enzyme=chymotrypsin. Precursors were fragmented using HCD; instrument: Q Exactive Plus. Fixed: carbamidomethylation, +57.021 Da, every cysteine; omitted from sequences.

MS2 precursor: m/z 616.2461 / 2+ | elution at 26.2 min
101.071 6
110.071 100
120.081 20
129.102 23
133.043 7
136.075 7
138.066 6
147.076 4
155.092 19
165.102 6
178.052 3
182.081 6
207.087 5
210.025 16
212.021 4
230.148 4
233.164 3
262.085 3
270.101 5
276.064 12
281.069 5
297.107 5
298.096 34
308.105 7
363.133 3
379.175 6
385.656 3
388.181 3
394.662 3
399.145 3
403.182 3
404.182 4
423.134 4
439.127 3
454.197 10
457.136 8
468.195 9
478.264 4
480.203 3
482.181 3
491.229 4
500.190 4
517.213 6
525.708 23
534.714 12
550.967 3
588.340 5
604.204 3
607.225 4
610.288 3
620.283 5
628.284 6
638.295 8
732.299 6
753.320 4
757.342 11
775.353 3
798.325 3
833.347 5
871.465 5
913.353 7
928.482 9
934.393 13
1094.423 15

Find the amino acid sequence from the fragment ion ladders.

The precursor is at m/z 616.2461, its charge is 2+, and its neutral mass is 1230.478 Da.

y ladder, starting at 19.018 for water plus a proton, read from the C-terminus:
y1 182.081: +163.063 = Y
y2 297.107: +115.026 = D
y3 457.136: +160.029 = C(+57.02)
y4 604.204: +147.068 = F
y5 732.299: +128.095 = K
y6 833.347: +101.048 = T
y7 934.393: +101.046 = T
y8 1094.423: +160.030 = C(+57.02)
Between the last y ion and the whole peptide (MH+): 137.06 = H

From a start of one proton (1.007), the b ions read from the N-terminal end:
b2 298.096: +297.089 = a gap that could be C(+57.02) + H
b3 399.145: +101.049 = T
b4 500.190: +101.045 = T
b5 628.284: +128.094 = K
b6 775.353: +147.069 = F
From the last b ion to the whole peptide (MH+ - H2O): 438.12 = residues left unassigned

Assigned peptide HCTTKFCDY, theoretical mass 1230.480 Da.

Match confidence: near certain
Peaks accounted for: 182.081 is y1, 297.107 is y2, 457.136 is y3, 604.204 is y4, 732.299 is y5, 833.347 is y6, 934.393 is y7, 1094.423 is y8, 298.096 is b2, 399.145 is b3, 500.190 is b4, 628.284 is b5, 775.353 is b6, 388.181 is b6++, 468.195 is b7++, 525.708 is b8++, 439.127 is y3-H2O, 482.181 is b4-H2O, 757.342 is b6-H2O, 379.175 is b6-H2O++, 270.101 is a2, 230.148 is TK internal, 262.085 is CT internal, 276.064 is CD internal, 308.105 is FC internal, 363.133 is CTT internal, 423.134 is FCD internal, 478.264 is TTKF internal, 491.229 is CTTK internal, 110.071 is imm(H), 120.081 is imm(F), 133.043 is imm(C(cam)), 136.075 is imm(Y)